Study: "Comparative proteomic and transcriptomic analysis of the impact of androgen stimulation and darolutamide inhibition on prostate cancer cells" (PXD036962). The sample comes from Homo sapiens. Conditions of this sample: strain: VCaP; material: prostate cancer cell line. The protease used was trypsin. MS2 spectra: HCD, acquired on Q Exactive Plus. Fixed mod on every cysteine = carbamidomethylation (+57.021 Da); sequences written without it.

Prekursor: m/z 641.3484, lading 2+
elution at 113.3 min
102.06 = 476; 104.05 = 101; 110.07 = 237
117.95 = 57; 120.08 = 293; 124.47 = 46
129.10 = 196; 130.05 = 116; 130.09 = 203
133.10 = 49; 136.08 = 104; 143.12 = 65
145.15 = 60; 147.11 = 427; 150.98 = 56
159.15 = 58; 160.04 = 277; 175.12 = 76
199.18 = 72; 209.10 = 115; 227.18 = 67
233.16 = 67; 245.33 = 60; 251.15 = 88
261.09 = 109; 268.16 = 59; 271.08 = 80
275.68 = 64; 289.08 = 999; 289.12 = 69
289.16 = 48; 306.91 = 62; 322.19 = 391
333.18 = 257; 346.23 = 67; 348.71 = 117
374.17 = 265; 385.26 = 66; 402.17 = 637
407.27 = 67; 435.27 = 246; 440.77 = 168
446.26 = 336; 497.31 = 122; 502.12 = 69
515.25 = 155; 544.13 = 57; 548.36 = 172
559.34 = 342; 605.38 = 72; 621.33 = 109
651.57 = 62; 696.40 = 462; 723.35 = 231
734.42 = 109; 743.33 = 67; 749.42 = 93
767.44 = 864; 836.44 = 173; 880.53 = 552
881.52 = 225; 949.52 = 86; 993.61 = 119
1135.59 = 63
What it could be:
#1 (fo)-MELLAHLLGEK: 90%
Modifications: formylation on the N-terminus
Formula: C57H96N14O17S
Calculated mass: 1280.6799 Da
Precursor error: +1.9 ppm
Explained intensity: 77%
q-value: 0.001
Protein: Glutathione S-transferase kappa 1 (GSTK1, Q9Y2Q3)
Residues: 203-213
Measured neutral mass: 1280.682 Da
Order not shown by the fragments: G9-E10
Fragment annotation:
102.06 = 476 immonium E; 104.05 = 101 immonium M; 110.07 = 237 immonium H
117.95 = 57 ?; 120.08 = 293 ?; 124.47 = 46 ?
129.10 = 196 y1-H2O; 130.05 = 116 ?; 130.09 = 203 y1-NH3
133.10 = 49 ?; 136.08 = 104 ?; 143.12 = 65 ?
145.15 = 60 ?; 147.11 = 427 y1; 150.98 = 56 ?
159.15 = 58 ?; 160.04 = 277 b1; 175.12 = 76 ?
199.18 = 72 LL-CO internal; 209.10 = 115 AH internal; 227.18 = 67 LL internal
233.16 = 67 ?; 245.33 = 60 ?; 251.15 = 88 HL internal
261.09 = 109 a2; 268.16 = 59 ?; 271.08 = 80 b2-H2O
275.68 = 64 ?; 289.08 = 999 b2; 289.12 = 69 ?
289.16 = 48 ?; 306.91 = 62 ?; 322.19 = 391 LAH internal
333.18 = 257 y3; 346.23 = 67 ?; 348.71 = 117 y6++
374.17 = 265 a3; 385.26 = 66 ?; 402.17 = 637 b3
407.27 = 67 ?; 435.27 = 246 LLAH internal; 440.77 = 168 y8++
446.26 = 336 y4; 497.31 = 122 y9++; 502.12 = 69 ?
515.25 = 155 b4; 544.13 = 57 ?; 548.36 = 172 ?
559.34 = 342 y5; 605.38 = 72 ?; 621.33 = 109 ?
651.57 = 62 ?; 696.40 = 462 y6; 723.35 = 231 b6
734.42 = 109 ?; 743.33 = 67 ?; 749.42 = 93 ?
767.44 = 864 y7; 836.44 = 173 b7; 880.53 = 552 y8
881.52 = 225 ?; 949.52 = 86 b8; 993.61 = 119 y9
1135.59 = 63 b10